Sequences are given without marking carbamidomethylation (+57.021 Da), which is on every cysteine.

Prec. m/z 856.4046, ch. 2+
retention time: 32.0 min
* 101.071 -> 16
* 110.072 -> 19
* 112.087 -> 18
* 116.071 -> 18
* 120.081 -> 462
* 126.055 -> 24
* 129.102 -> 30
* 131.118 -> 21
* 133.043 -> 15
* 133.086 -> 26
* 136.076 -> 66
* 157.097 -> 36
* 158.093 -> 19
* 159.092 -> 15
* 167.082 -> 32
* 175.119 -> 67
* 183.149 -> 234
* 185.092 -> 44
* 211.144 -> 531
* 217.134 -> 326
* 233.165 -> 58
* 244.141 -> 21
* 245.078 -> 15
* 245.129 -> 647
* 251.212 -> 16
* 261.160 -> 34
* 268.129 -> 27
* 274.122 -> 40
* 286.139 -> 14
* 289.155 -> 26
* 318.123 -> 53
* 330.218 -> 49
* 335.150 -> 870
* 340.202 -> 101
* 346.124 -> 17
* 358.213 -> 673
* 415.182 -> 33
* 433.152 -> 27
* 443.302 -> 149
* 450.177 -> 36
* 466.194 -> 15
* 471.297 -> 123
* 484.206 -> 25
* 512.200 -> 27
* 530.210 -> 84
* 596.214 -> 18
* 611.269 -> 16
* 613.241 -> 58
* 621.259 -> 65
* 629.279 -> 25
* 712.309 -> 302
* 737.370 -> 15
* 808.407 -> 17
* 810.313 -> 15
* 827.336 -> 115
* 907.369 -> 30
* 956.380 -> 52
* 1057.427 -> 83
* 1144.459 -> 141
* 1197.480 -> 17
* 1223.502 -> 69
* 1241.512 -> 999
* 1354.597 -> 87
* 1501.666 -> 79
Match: LPFLPSTEDVYDCR (0.99)
PTMs: only the fixed ones; Monoisotopic mass: 1710.7923 Da; Explained intensity: 94%; Backbone bonds with an ion: 12 of 13; Species: Homo sapiens; Order taken from the database: L1-P2
Matched peaks: R-NH3 immonium 112.087; F immonium 120.081; C(cam) immonium 133.043; Y immonium 136.076; int. PS-CO 157.097; y1-NH3 158.093; int. PS-H2O 167.082; y1 175.119; a2 183.149; int. PS 185.092; b2 211.144; int. PF-CO 217.134; int. FL-CO 233.165; int. ED 245.078; int. PF 245.129; int. FL 261.160; int. PST-H2O 268.129; int. PST 286.139; y2-NH3 318.123; a3 330.218; y2 335.150; b3-H2O 340.202; int. TED 346.124; b3 358.213; int. PSTE 415.182; y3-NH3 433.152; a4 443.302; y3 450.177; b4 471.297; int. PSTED 530.210; y4-NH3 596.214; y4 613.241; y10²⁺ 621.259; int. PSTEDV 629.279; y5 712.309; y6-NH3 810.313; y6 827.336; y7 956.380; y8 1057.427; y9 1144.459; y10-H2O 1223.502; y10 1241.512; y11 1354.597; y12 1501.666

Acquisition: The sample was obtained from Homo sapiens. Sample conditions: strain: EBV-transformed B-lymphoblastoid cell line; material: cells; medium: RPMI with 10% fetal calf serum; extract: HLA-DQ bound peptides, anti-DQ affinity purification and acid elution; method: nano-LC C18, Q Exactive data-dependent acquisition, positive mode. The technique used to fragment the peptides was HCD.